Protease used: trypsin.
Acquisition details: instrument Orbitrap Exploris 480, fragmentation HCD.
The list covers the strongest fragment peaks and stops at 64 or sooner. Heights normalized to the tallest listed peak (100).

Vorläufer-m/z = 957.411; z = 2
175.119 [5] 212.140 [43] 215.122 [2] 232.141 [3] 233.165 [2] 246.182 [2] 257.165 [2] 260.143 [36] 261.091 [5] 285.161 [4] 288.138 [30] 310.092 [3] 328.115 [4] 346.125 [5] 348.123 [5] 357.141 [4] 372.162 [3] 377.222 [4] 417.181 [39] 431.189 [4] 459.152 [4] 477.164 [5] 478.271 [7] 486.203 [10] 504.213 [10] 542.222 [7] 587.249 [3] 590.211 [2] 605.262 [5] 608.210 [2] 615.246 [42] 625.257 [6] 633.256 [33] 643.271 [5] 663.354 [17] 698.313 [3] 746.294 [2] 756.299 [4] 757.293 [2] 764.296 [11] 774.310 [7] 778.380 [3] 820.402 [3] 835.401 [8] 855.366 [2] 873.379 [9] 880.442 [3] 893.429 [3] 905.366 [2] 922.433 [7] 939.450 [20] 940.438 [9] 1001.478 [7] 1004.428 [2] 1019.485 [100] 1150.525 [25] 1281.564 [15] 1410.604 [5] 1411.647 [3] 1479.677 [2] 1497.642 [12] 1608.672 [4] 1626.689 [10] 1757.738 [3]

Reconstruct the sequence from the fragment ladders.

The precursor's neutral mass is 1912.807 Da, given m/z 957.411 and charge 2+.

y series (read from the C-terminus; start 19.018, water plus a proton):
y2 246.182: +227.164 = a mass that would fit K + V
y3 377.222: +131.040 = M
y4 478.271: +101.049 = T
y6 663.354: +185.083 = a mass that would fit A + N, or G + Q
y7 778.380: +115.026 = D
y8 835.401: +57.021 = G
y9 922.433: +87.032 = S
y10 1019.485: +97.052 = P
y11 1150.525: +131.040 = M
y12 1281.564: +131.039 = M
y13 1410.604: +129.040 = E
y14 1497.642: +87.038 = S
y15 1626.689: +129.047 = E
y16 1757.738: +131.049 = M
Gap from the last y ion to MH+: 156.08 = V with the terminal +57.02

b ladder, starting at 1.007 for a proton, read from the N-terminus:
b2 288.138: +287.131 = a mass that would fit M + R, or T + W
b3 417.181: +129.043 = E
b4 504.213: +87.032 = S
b5 633.256: +129.043 = E
b6 764.296: +131.040 = M

That gives [+57.0215]-VMESEMMPSGD<gap 185.083>TM<gap 227.164>; these steps do not settle the rest.

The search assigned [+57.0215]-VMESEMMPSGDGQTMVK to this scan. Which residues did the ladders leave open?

GQ accounts for the 185.083 gap (calc. 185.080).
VK accounts for the 227.164 gap (calc. 227.163).
Calculated mass 1912.804 Da; observed 1912.807 Da.

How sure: 85%
Annotated peaks:
246.182 y2
260.143 a2
261.091 internal ME
288.138 b2
328.115 internal ESE-H2O
346.125 internal ESE
348.123 internal MES
357.141 internal PSGD
377.222 y3
417.181 b3
477.164 internal MESE
478.271 y4
486.203 b4-H2O
504.213 b4
542.222 internal PSGDGQ
605.262 a5
615.246 b5-H2O
633.256 b5
663.354 y6
746.294 b6-H2O
764.296 b6
778.380 y7
835.401 y8
922.433 y9
1001.478 y10-H2O
1019.485 y10
1150.525 y11
1281.564 y12
1410.604 y13
1497.642 y14
1608.672 y15-H2O
1626.689 y15
1757.738 y16